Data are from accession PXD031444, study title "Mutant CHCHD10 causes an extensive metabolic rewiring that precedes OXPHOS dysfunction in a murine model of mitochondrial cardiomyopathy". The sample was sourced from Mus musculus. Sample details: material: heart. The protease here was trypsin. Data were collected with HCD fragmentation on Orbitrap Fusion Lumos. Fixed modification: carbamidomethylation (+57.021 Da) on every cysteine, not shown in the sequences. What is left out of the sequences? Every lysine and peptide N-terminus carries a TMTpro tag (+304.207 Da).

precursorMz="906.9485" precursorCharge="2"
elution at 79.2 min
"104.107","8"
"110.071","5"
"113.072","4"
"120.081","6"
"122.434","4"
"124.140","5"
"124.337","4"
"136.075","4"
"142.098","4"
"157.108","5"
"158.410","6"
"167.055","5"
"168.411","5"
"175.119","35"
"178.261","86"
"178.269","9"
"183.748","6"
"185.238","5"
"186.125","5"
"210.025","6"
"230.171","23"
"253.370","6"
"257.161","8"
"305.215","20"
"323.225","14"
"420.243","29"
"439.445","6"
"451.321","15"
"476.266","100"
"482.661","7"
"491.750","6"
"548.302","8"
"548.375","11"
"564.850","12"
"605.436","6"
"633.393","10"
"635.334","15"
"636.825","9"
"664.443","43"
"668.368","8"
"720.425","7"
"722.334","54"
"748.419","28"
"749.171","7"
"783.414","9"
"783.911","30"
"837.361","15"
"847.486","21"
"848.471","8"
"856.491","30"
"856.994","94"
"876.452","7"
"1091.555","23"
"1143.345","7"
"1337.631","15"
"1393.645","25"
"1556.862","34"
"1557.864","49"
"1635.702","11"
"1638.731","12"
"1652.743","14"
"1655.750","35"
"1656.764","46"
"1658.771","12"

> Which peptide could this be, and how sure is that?
DQSLVEDMDAMVR
P(correct): 99%

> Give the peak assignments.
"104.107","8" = ?
"110.071","5" = ?
"113.072","4" = ?
"120.081","6" = ?
"122.434","4" = ?
"124.140","5" = ?
"124.337","4" = ?
"136.075","4" = ?
"142.098","4" = ?
"157.108","5" = y1-H2O
"158.410","6" = ?
"167.055","5" = ?
"168.411","5" = ?
"175.119","35" = y1
"178.261","86" = ?
"178.269","9" = ?
"183.748","6" = ?
"185.238","5" = ?
"186.125","5" = ?
"210.025","6" = ?
"230.171","23" = ?
"253.370","6" = ?
"257.161","8" = y2-NH3
"305.215","20" = cleaved tag
"323.225","14" = ?
"420.243","29" = b1
"439.445","6" = ?
"451.321","15" = ?
"476.266","100" = y4
"482.661","7" = ?
"491.750","6" = ?
"548.302","8" = b2
"548.375","11" = ?
"564.850","12" = ?
"605.436","6" = ?
"633.393","10" = ?
"635.334","15" = b3
"636.825","9" = ?
"664.443","43" = ?
"668.368","8" = ?
"720.425","7" = a4
"722.334","54" = y6
"748.419","28" = b4
"749.171","7" = ?
"783.414","9" = ?
"783.911","30" = ?
"837.361","15" = y7
"847.486","21" = b5
"848.471","8" = ?
"856.491","30" = ?
"856.994","94" = ?
"876.452","7" = ?
"1091.555","23" = b7
"1143.345","7" = ?
"1337.631","15" = b9
"1393.645","25" = y12
"1556.862","34" = ?
"1557.864","49" = ?
"1635.702","11" = ?
"1638.731","12" = ?
"1652.743","14" = ?
"1655.750","35" = ?
"1656.764","46" = ?
"1658.771","12" = ?